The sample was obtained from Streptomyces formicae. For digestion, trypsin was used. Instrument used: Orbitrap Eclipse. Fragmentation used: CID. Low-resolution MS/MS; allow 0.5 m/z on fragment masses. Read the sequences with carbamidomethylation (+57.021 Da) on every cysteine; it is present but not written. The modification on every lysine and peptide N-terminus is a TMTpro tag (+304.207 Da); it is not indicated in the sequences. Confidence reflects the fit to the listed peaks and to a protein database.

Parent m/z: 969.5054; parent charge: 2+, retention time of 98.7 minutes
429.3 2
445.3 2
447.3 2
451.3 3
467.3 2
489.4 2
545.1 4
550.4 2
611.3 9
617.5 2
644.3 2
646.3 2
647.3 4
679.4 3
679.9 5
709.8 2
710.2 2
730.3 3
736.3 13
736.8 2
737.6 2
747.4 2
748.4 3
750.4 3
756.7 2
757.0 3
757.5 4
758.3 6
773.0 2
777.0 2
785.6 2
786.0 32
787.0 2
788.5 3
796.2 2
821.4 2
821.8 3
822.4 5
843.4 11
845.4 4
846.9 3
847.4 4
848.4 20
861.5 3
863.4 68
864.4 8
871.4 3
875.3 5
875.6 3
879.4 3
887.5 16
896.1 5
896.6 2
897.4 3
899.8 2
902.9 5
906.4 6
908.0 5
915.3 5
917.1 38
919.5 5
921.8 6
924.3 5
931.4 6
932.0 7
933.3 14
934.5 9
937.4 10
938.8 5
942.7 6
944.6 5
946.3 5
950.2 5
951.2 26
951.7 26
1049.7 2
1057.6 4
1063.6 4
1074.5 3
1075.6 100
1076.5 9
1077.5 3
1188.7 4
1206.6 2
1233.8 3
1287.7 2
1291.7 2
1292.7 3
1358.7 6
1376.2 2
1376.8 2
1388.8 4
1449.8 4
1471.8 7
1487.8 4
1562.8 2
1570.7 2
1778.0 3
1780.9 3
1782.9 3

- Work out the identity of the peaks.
  467.3  y4
863.4  y8
1449.8  y14
1562.8  y15
489.4  b2
861.5  b6
1075.6  b8
1287.7  b10
1358.7  b11
1471.8  b12
1570.7  b13
748.4  y7-H2O
845.4  y8-H2O
1188.7  y11-H2O
843.4  b6-H2O
944.6  b7-H2O
1057.6  b8-H2O
864.4  y8+i
1076.5  b8+i

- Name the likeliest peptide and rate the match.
  AIGADETLPDALVDFS, 99%